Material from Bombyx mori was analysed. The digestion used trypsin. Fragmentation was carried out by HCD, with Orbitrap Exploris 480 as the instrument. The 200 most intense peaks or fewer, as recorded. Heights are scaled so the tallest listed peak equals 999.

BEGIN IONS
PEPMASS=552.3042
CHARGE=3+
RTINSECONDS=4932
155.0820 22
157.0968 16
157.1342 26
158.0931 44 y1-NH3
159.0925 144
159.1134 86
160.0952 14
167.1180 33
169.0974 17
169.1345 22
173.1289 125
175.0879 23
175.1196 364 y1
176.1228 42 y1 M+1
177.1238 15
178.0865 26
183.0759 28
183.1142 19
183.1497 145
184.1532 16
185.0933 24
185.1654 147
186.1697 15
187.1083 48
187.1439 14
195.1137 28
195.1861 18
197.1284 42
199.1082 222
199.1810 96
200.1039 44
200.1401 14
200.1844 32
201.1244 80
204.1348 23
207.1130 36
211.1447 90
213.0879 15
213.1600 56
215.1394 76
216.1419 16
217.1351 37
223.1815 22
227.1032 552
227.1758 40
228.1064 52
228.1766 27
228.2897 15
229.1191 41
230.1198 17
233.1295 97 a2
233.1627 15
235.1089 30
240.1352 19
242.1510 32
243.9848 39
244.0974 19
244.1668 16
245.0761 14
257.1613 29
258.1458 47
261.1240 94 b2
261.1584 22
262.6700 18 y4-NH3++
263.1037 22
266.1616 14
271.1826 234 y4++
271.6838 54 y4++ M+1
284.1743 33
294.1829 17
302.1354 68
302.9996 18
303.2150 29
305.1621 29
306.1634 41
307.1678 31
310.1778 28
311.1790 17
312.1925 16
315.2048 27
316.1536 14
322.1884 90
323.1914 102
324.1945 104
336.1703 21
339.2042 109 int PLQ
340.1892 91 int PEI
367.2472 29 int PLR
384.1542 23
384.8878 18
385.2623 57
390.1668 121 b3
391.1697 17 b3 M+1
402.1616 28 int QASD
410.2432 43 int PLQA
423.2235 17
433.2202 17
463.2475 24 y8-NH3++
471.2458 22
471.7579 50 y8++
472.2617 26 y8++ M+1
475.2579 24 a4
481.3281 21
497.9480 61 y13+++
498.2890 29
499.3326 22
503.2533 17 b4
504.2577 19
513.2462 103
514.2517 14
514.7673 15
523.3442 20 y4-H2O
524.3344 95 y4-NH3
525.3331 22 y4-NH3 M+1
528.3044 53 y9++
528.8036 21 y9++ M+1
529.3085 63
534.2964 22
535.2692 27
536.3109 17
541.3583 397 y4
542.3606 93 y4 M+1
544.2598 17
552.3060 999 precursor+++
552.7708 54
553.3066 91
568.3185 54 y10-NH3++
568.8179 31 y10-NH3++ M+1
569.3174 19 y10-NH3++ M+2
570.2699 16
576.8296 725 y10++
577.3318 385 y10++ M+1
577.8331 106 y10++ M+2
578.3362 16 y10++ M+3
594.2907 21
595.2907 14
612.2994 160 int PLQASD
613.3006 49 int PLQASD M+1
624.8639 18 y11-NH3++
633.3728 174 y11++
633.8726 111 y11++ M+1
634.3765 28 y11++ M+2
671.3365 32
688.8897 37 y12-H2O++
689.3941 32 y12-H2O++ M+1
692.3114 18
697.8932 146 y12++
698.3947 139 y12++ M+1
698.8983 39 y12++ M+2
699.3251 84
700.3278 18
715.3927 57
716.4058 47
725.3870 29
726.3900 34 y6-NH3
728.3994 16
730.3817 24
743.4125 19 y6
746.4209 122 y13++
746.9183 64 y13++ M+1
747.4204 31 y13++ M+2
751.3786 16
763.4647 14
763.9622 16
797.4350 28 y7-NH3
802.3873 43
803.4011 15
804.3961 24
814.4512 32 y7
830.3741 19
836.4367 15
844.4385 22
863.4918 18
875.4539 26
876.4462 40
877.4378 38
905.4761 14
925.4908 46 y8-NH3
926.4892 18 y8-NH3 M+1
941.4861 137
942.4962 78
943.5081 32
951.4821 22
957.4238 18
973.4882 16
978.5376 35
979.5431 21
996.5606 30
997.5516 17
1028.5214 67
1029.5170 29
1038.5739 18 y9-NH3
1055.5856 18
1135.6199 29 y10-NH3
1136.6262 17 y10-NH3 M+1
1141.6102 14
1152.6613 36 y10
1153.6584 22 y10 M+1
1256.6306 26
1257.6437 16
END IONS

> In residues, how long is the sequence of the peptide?
14 residues.

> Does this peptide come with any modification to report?
Nope.

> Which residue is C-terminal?
Arginine, symbol R.

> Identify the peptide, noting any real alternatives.
YPEIPLQASDPLRR [firm]